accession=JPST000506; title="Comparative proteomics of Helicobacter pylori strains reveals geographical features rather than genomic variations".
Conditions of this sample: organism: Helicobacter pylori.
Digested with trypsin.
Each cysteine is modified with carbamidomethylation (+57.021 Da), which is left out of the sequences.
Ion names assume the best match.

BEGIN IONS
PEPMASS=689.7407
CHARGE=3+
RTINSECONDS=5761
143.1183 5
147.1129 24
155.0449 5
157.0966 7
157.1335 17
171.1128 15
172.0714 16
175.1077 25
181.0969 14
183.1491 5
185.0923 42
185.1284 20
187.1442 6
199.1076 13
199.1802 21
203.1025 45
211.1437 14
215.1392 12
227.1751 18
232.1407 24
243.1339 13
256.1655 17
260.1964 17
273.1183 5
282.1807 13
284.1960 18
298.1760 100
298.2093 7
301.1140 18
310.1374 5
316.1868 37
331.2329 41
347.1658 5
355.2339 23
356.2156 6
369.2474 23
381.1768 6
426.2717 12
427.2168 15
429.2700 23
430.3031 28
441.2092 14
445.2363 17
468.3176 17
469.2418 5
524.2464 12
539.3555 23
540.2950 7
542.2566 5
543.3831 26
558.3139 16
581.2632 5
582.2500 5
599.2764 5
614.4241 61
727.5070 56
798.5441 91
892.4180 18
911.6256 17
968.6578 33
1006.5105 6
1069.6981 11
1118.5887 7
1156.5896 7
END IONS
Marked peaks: 143.1183 is internal GI-CO, 147.1129 is y1, 157.1335 is internal IA-CO, 171.1128 is internal GI, 172.0714 is internal GN, 175.1077 is a2, 181.0969 is internal PT-H2O, 185.0923 is b2-H2O, 185.1284 is internal IA, 187.1442 is internal TI-CO, 199.1076 is internal PT, 199.1802 is internal II-CO, 203.1025 is b2, 215.1392 is internal TI, 227.1751 is internal II, 243.1339 is internal IE, 256.1655 is internal ALA, 260.1964 is y2, 273.1183 is internal GNT, 284.1960 is internal ALV, 298.1760 is b3-H2O, 316.1868 is b3, 331.2329 is y3, 355.2339 is internal GIAL, 356.2156 is internal IIE, 369.2474 is internal IALA, 429.2700 is b4, 430.3031 is y4, 441.2092 is internal PTAGN, 542.2566 is internal PTAGNT, 543.3831 is y5, 558.3139 is b5, 614.4241 is y6, 727.5070 is y7, 798.5441 is y8, 911.6256 is y9, 968.6578 is y10, 1069.6981 is y11, 1156.5896 is b12
ID: TTIIEPTAGNTGIALALVAIK (prob. 0.50); alternatively TTIIEPTAGNTGIALALVALK (prob. 0.50)
Neutral mass: 2066.200 Da